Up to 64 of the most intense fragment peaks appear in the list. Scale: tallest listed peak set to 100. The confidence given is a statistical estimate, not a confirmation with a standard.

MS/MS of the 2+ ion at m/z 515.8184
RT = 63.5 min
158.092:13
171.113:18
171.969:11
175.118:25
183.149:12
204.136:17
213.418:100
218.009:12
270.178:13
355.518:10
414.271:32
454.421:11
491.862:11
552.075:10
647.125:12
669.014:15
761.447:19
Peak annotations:
b2: 171.113
y2: 204.136
b3: 270.178
y4: 414.271
y7: 761.447
Candidate: IGVLSFPLGK - probable, 90%
Chemical formula: C50H83N11O12; Calculated mass: 1029.6223 Da; Intensity explained: 29%; Backbone bonds with an ion: 4 of 9; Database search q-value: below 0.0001; From protein: Elongation factor G-like protein (Rv0120c, P9WNM9); Taxon: Mycobacterium tuberculosis; Precursor neutral mass: 1029.622 Da; Residues the ladder does not order: I1-G2, L4-F6, P7-L8, G9-K10

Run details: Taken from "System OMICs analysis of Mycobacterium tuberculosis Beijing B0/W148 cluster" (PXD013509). Species of origin: Mycobacterium tuberculosis. Digestion of the proteins employed trypsin. Mass spectrometer used: Q Exactive.